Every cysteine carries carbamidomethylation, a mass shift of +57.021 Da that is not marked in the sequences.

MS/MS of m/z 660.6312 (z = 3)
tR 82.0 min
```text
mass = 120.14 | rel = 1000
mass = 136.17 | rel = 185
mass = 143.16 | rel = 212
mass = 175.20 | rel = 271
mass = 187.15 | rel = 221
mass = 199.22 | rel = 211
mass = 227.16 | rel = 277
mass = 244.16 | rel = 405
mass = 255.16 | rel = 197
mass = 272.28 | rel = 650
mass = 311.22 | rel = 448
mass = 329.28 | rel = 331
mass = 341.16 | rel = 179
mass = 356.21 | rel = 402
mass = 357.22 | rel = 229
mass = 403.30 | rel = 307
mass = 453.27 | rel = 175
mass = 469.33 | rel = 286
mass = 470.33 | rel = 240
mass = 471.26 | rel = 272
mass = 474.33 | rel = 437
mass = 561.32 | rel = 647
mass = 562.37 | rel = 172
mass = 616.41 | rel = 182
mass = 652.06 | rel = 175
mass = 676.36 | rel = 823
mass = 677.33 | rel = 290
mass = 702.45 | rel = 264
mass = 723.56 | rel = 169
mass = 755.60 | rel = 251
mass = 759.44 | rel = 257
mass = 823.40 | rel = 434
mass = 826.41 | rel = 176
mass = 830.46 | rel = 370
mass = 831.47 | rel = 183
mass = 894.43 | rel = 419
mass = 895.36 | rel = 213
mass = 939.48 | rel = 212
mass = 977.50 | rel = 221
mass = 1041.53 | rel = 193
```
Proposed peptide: ADGINPEELFAM(ox)DSAMPR, 99%
PTMs: oxidation on M12
Formula: C83H130N22O30S2
Calculated mass: 1978.8765 Da
Precursor error: -2.4 ppm
Explained intensity: 64%
Bond coverage: 13 of 17
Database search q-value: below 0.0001
Fragment matches: 120.14 imm. F, 175.20 y1, 187.15 b2, 244.16 b3, 255.16 y2-NH3, 272.28 y2, 329.28 a4, 403.30 y3, 453.27 b5-H2O, 471.26 b5, 474.33 y4, 561.32 y5, 562.37 y5 13C, 676.36 y6, 677.33 y6 13C, 755.60 y13++, 823.40 y7, 826.41 b8, 894.43 y8, 895.36 y8 13C, 939.48 b9, 1041.53 y9

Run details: Recorded for this sample: organism: Salmonella enterica serovar Typhimurium; material: cells; medium: M9CA medium with glucose. Cleavage enzyme: trypsin. Source instrument: Orbitrap Fusion Lumos. The fragment scans are low resolution (about ±0.5 m/z).